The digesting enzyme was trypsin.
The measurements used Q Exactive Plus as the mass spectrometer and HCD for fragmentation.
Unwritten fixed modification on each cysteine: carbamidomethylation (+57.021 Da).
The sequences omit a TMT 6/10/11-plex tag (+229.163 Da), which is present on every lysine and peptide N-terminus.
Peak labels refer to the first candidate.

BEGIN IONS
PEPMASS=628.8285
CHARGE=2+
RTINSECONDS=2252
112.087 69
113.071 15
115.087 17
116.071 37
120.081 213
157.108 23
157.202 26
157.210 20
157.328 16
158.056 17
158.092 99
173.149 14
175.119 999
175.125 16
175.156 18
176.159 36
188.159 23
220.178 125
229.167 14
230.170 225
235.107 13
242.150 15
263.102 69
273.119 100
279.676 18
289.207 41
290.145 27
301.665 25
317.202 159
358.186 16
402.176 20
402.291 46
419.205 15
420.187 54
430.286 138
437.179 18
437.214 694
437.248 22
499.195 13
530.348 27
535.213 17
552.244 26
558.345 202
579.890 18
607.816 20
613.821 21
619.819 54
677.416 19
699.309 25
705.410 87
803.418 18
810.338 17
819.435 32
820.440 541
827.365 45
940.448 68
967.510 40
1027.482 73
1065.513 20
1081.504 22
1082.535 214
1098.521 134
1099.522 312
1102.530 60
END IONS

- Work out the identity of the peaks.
  112.087 (Imm-R-NH3); 120.081 (Imm-F); 157.108 (y1-H2O); 158.092 (y1-NH3); 175.119 (y1); 230.170 (intact tag); 235.107 (internal FD-CO); 242.150 (internal IQ); 263.102 (internal FD); 273.119 (y2-NH3); 289.207 (a1); 290.145 (y2); 317.202 (b1); 402.291 (a2); 419.205 (y3-H2O); 420.187 (y3-NH3); 430.286 (b2); 437.214 (y3); 530.348 (a3); 535.213 (y4-NH3); 552.244 (y4); 558.345 (b3); 619.819 (prec-H2O++); 677.416 (a4); 699.309 (y5); 705.410 (b4); 803.418 (b5-NH3); 810.338 (y6-NH3); 820.440 (b5); 827.365 (y6); 940.448 (y7); 967.510 (b6); 1065.513 (b7-NH3); 1082.535 (b7)

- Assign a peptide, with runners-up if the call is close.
  SIQFDFDR
Posterior probability: 0.99

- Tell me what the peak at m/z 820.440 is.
  m/z 820.440 is b5: the first 5 residues (SIQFD), charge 1+.

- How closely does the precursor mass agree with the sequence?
  The m/z should be 628.8273 in theory, so the error is +2.0 ppm.

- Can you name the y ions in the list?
  y1, y2, y3, y4, y5, y6 and y7.